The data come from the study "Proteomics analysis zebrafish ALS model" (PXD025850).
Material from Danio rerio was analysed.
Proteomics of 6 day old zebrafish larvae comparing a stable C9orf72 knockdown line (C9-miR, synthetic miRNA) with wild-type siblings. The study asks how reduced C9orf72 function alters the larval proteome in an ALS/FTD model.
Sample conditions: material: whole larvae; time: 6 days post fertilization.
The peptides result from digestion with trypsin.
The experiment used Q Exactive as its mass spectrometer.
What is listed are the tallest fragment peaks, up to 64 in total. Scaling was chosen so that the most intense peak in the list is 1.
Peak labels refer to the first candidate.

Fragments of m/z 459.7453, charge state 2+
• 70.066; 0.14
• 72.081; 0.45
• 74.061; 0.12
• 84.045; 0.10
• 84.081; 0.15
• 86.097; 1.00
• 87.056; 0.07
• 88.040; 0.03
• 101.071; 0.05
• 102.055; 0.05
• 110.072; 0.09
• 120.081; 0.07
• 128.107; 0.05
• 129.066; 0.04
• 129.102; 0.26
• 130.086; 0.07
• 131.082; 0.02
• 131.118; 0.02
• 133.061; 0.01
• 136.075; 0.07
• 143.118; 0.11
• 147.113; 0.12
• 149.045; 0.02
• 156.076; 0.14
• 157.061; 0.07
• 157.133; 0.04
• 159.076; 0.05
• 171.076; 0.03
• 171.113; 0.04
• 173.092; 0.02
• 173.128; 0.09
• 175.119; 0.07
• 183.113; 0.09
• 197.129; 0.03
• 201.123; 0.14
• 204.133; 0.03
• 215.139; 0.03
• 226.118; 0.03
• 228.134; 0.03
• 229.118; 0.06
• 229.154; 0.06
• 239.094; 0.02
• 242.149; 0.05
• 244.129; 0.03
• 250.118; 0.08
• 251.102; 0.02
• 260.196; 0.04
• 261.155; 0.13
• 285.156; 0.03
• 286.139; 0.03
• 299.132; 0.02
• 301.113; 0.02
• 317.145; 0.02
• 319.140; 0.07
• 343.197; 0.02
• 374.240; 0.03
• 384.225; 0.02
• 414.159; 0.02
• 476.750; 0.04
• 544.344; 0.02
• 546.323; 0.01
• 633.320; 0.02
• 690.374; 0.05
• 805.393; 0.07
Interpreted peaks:
y1 +K 147.113
y2 +N 261.155
y3 +I 374.240
y5 +AT 546.323
y7 +GS 690.374
b2 +LD 229.118
b3 +G 286.139
y1-H2O 129.102
y1-NH3 130.086
y2-NH3 244.129
a2 201.123
internal GSAT 317.145
imm. T 74.061
imm. K-NH3 84.081
imm. L/I 86.097
imm. N 87.056
imm. D 88.040
Suggested sequence: LDGSATINK, probability 0.90
Chemical formula: C38H67N11O15
Calculated mass: 917.4818 Da
Precursor error: -6.3 ppm
Explained intensity: 47%
Backbone bonds with an ion: 6 of 8
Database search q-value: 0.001
Taxon: Danio rerio
Measured neutral mass: 917.476 Da
Order not fixed by the main ion series: L1-D2, A5-T6